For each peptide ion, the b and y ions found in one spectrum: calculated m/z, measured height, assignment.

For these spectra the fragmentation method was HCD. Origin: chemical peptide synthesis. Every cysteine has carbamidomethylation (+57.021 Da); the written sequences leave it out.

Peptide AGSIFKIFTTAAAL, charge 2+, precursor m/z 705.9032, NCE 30
132.1019	510 = y1
203.1390	1000 = y2
216.0979	230 = b3
274.1761	120 = y3
329.1819	200 = b4
345.2133	90 = y4
476.2504	180 = b5
533.8002	230 = b10^2
569.3188	160 = b11^2
604.3453	210 = b6
717.4294	310 = b7
864.4978	310 = b8
935.5560	130 = y9
965.5455	230 = b9
1066.5931	260 = b10
1137.6302	330 = b11
1208.6674	230 = b12

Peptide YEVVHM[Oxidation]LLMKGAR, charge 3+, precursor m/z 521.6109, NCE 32
175.1190	110 = y1
216.1399	20 = y4^2
246.1561	10 = y2
281.6601	40 = y5^2
293.1132	800 = b2
303.1775	210 = y3
338.2021	30 = y6^2
388.1758	40 = b6^2
392.1816	150 = b3
394.7442	10 = y7^2
431.2725	200 = y4
468.2619	120 = y8^2
536.7913	1000 = y9^2
562.3130	340 = y5
586.3256	420 = y10^2
628.3090	40 = b5
635.8597	600 = y11^2
675.3970	180 = y6
700.3810	280 = y12^2
775.3444	30 = b6
788.4811	250 = y7
888.4284	40 = b7
935.5165	140 = y8
1001.5125	20 = b8
1072.5754	40 = y9

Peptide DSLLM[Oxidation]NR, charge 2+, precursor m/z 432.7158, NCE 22
175.1190	20 = y1
203.0663	200 = b2
275.1443	70 = y4^2
289.1619	130 = y2
316.1503	190 = b3
331.6863	470 = y5^2
375.2024	70 = y6^2
429.2344	60 = b4
436.1973	550 = y3
549.2814	1000 = y4
576.2698	20 = b5
662.3654	340 = y5

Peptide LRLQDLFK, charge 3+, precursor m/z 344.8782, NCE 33
147.1128	867 = y1
270.1924	1000 = b2
294.1812	817 = y2
383.2765	200 = b3
407.2653	150 = y3
511.3351	100 = b4
522.2922	133 = y4
626.3621	467 = b5

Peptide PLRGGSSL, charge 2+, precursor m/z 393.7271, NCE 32
132.1019	1000 = y1
211.1441	60 = b2
219.1339	400 = y2
241.1477	90 = b5^2
284.6637	110 = b6^2
306.1660	40 = y3
328.1797	90 = b7^2
367.2452	180 = b3
481.2881	260 = b5
568.3202	630 = b6
576.3100	620 = y6
655.3522	780 = b7
689.3940	870 = y7

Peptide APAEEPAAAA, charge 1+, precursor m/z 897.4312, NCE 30
169.0972	310 = b2
232.1292	90 = y3
240.1343	410 = b3
369.1768	280 = b4
400.2191	1000 = y5
498.2195	600 = b5
529.2617	150 = y6
595.2722	230 = b6
666.3093	360 = b7
737.3464	450 = b8
808.3835	290 = b9

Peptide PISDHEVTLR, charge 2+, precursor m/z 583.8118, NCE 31
175.1190	230 = y1
211.1441	270 = b2
288.2030	40 = y2
298.1761	80 = b3
377.7140	190 = y6^2
389.2507	100 = y3
413.2031	150 = b4
435.2274	60 = y7^2
440.2140	20 = b8^2
478.7434	690 = y8^2
488.3191	150 = y4
535.2855	450 = y9^2
550.2620	50 = b5
617.3617	250 = y5
679.3046	80 = b6
754.4206	430 = y6
778.3730	40 = b7
869.4476	150 = y7
879.4207	20 = b8
956.4796	1000 = y8
992.5048	20 = b9
1069.5636	140 = y9

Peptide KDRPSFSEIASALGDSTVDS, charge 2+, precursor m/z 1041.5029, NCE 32
106.0499	87 = y1
221.0768	304 = y2
244.1292	217 = b2
320.1452	174 = y3
400.2303	435 = b3
421.1929	130 = y4
508.2249	130 = y5
566.2933	261 = b10^2
609.8093	478 = b11^2
645.3279	826 = b12^2
701.8699	609 = b13^2
730.3806	174 = b14^2
731.3835	174 = b6
787.8941	1000 = b15^2
793.3574	261 = y8
831.4101	217 = b16^2
881.9340	348 = b17^2
931.4681	304 = b18^2
947.4581	696 = b8
988.9816	391 = b19^2
1060.5422	609 = b9
1131.5793	609 = b10
1218.6113	304 = b11
1289.6484	522 = b12
1402.7325	391 = b13

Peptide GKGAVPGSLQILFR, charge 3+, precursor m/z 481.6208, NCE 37
175.1190	450 = y1
186.1237	130 = b2
218.1394	20 = y3^2
255.6554	30 = b6^2
314.1823	120 = b4
322.1874	390 = y2
327.6821	30 = b8^2
384.2242	120 = b9^2
413.2507	480 = b5
435.2714	850 = y3
510.3035	20 = b6
515.8058	30 = y9^2
548.3555	1000 = y4
567.3250	120 = b7
654.3569	360 = b8
676.4141	750 = y5
767.4410	70 = b9
789.4981	80 = y6
876.5302	50 = y7
895.4996	50 = b10
933.5516	100 = y8
1030.6044	20 = y9

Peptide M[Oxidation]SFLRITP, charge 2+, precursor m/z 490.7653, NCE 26
116.0706	1000 = y1
217.1183	280 = y2
235.0747	310 = b2
326.1678	130 = b5^2
382.1431	120 = b3
382.7098	230 = b6^2
433.2336	520 = b7^2
486.3035	110 = y4
599.3875	280 = y5
651.3283	130 = b5
746.4559	380 = y6
764.4124	340 = b6
833.4880	190 = y7
865.4600	900 = b7

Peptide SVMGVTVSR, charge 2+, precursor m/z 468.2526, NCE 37
175.1190	450 = y1
187.1077	320 = b2
262.1510	50 = y2
361.2194	110 = y3
375.1697	10 = b4
462.2671	390 = y4
561.3355	140 = y5
618.3569	950 = y6
749.3975	1000 = y7

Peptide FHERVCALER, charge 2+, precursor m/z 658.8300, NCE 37
175.1190	1000 = y1
285.1346	700 = b2
414.1772	180 = b3
415.1923	160 = b6^2
450.7109	160 = b7^2
452.2451	220 = y7^2
488.2827	90 = y4
516.7664	120 = y8^2
585.2958	110 = y9^2
648.3134	150 = y5
747.3818	250 = y6
900.4145	180 = b7
1142.5411	210 = b9

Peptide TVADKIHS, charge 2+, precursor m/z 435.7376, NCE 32
106.0499	10 = y1
201.1234	440 = b2
243.1088	930 = y2
272.1605	40 = b3
300.1610	50 = y5^2
335.6796	120 = y6^2
356.1928	160 = y3
385.2138	110 = y7^2
484.2878	140 = y4
599.3148	160 = y5
670.3519	1000 = y6
769.4203	40 = y7

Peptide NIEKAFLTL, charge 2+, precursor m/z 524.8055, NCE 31
132.1019	930 = y1
228.1343	420 = b2
233.1496	1000 = y2
357.1768	140 = b3
556.3090	250 = b5
692.4341	200 = y6
703.3774	320 = b6
816.4614	380 = b7
821.4767	610 = y7
917.5091	140 = b8